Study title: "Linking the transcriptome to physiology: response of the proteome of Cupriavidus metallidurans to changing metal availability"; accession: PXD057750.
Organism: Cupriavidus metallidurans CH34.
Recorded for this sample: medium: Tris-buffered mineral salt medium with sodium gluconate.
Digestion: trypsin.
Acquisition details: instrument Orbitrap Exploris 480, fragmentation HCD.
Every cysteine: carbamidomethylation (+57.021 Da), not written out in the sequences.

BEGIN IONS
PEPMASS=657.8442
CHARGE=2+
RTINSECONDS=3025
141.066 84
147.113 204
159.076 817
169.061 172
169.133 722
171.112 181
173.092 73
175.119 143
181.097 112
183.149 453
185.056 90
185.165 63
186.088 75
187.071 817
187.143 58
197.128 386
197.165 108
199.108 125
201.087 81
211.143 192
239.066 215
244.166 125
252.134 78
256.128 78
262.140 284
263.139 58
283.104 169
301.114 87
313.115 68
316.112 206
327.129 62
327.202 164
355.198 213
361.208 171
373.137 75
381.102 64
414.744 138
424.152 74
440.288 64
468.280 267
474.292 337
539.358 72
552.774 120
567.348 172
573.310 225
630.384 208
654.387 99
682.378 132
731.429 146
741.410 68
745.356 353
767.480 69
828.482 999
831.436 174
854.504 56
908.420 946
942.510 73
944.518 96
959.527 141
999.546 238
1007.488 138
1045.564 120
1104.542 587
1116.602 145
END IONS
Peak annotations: 175.119 y1 +R; 573.310 y5; 745.356 y7 +GD; 908.420 y8 +Y; 1007.488 y9 +V; 1104.542 y10 +P; 552.774 y10^2+; 211.143 b2 +PL; 183.149 a2; 301.114 int. DGQ
Peptide: PLPVYGDGQNVR (secure, 99%)
Precursor error: +0.8 ppm | Backbone bonds with an ion: 6 of 11 | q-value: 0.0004 | Source protein: dTDP-glucose 4,6-dehydratase (rfbB, Q1LJR8) | Residues: 214-225